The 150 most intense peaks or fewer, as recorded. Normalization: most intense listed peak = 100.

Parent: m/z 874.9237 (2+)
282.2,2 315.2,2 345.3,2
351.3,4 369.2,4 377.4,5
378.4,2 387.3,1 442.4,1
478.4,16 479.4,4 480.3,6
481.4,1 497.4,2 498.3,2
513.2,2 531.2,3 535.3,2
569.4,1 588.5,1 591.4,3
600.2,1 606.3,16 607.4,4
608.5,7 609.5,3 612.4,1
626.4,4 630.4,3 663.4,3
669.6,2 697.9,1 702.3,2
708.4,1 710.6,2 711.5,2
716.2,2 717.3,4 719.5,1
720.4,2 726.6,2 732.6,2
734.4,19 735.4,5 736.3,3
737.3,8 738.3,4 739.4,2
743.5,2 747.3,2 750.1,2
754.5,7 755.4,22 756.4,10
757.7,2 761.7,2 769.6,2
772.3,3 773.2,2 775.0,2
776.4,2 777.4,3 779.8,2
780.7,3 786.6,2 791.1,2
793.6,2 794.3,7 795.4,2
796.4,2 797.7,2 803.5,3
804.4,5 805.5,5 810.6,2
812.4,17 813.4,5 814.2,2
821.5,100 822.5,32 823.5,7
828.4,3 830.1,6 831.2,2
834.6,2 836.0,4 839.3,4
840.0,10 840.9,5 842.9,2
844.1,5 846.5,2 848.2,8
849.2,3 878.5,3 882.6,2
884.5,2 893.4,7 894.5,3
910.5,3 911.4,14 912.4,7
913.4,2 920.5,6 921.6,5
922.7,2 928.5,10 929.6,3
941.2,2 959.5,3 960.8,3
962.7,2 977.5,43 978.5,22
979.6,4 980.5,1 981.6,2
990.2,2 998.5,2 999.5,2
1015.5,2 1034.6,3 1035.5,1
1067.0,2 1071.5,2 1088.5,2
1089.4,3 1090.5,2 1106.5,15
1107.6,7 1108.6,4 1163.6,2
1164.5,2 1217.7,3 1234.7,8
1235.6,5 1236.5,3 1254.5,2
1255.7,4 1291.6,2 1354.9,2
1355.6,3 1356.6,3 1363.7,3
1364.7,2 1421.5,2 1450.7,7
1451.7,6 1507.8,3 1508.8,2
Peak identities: 821.5 y7, 977.5 y9, 822.5 y7 isotope, 978.5 y9 isotope, 755.4 b6-NH3, 734.4 y6, 812.4 b7-NH3, 478.4 y4, 606.3 y5, 1106.5 y10, 911.4 b8-NH3, 928.5 b8, 756.4 b6-NH3 isotope, 1234.7 y11, 1450.7 y13, 912.4 b8-NH3 isotope, 1107.6 y10 isotope, 1451.7 y13 isotope, 920.5 y8, 804.4 y7-NH3, 735.4 y6 isotope, 813.4 b7-NH3 isotope, 377.4 y3, 1235.6 y11 isotope, 369.2 b3-NH3, 626.4 b5-NH3, 607.4 y5 isotope, 479.4 y4 isotope, 1355.6 b12-NH3, 1363.7 y12, 929.6 b8 isotope, 910.5 b8-H2O, 959.5 y9-H2O, 1356.6 b12-NH3 isotope, 803.5 y7-H2O, 1217.7 y11-NH3, 1254.5 b11-NH3, 998.5 b9-NH3, 497.4 b4-H2O, 1088.5 y10-H2O, 999.5 b9-NH3 isotope, 1364.7 y12 isotope
What it could be:
1. (cam)-QLSEQEGVSQQTTTR	low
2. QLSE(cam)QEGVSQQTTTR	very low
These differ only in where the modification sits.
Observed mass: 1747.833 Da

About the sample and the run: Sample origin: Drosophila melanogaster. The sample: material: brain (adult neurons); genotype: elavGS-driven polyPR (90-100 repeats) with GSTAP tag; treatment: bait: polyPR; extract: tandem affinity purification (GSTAP). Cleaved with trypsin. MS instrument: LTQ Orbitrap Velos | fragmentation: CID. MS2 resolution: low (0.5 m/z tolerance).